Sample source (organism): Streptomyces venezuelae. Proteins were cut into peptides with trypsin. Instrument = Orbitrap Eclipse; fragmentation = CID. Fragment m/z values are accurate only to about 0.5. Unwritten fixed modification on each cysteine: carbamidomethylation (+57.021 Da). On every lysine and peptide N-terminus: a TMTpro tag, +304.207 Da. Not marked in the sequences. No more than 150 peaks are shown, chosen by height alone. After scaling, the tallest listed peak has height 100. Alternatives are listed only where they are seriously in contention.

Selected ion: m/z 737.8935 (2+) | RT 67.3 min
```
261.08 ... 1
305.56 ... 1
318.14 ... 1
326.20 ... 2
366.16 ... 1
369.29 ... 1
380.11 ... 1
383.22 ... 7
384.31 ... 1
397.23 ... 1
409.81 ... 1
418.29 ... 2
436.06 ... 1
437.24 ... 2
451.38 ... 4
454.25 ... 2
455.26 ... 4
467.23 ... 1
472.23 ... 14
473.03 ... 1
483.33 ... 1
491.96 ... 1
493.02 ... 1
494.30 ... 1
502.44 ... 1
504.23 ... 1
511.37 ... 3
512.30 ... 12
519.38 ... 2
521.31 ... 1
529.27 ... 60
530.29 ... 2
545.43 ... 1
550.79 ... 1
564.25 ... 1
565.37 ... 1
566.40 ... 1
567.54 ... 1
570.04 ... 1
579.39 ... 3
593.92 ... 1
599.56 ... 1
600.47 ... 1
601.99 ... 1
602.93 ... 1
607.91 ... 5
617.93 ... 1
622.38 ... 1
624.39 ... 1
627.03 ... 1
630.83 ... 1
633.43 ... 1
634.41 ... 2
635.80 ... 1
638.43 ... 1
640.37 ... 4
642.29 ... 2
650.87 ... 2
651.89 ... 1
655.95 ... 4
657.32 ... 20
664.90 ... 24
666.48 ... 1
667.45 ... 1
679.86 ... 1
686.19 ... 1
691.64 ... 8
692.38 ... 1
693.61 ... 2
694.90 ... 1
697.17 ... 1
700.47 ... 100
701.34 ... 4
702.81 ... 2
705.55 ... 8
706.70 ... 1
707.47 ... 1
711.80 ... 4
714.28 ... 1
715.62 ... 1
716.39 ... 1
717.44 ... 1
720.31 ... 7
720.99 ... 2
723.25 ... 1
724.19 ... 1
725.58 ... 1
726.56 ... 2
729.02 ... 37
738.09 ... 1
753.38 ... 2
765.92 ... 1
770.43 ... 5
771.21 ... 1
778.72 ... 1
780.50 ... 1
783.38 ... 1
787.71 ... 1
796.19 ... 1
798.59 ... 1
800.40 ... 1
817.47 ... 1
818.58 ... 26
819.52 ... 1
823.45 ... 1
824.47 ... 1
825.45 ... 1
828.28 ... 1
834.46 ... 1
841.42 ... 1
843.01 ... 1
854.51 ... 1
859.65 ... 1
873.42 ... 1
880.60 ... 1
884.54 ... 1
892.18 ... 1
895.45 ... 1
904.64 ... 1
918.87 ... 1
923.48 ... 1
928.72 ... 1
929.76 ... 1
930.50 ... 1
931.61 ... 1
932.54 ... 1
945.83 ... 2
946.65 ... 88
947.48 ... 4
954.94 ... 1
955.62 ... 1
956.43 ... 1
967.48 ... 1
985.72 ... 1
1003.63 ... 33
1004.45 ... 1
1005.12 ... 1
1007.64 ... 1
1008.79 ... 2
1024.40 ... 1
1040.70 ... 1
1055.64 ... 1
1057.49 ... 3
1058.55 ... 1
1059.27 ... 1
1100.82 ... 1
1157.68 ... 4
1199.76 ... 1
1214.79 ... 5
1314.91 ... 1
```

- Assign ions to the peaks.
  946.65 b6 | 529.27 y7 | 729.02 precursor-H2O^2+ | 1003.63 b7 | 818.58 b5 | 657.32 y8 | 472.23 y6 | 512.30 y7-NH3 | 705.55 b4 | 1214.79 b10 | 770.43 y9 | 1157.68 b9 | 455.26 y6-NH3 | 947.48 b6 13C | 640.37 y8-NH3 | 1057.49 y12 | 511.37 y7-H2O | 418.29 b1 | 634.41 b3 | 530.29 y7 13C | 819.52 b5 13C | 706.70 b4 13C | 1004.45 b7 13C | 1058.55 y12 13C

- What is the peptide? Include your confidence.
  LTDALQGPGGNAG, 0.99

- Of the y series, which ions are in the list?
  y6, y7, y8, y9 and y12.

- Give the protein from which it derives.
  Translation initiation factor IF-2 (infB, A0A5P2DWC9), residues 46 to 58.

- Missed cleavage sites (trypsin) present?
  None present.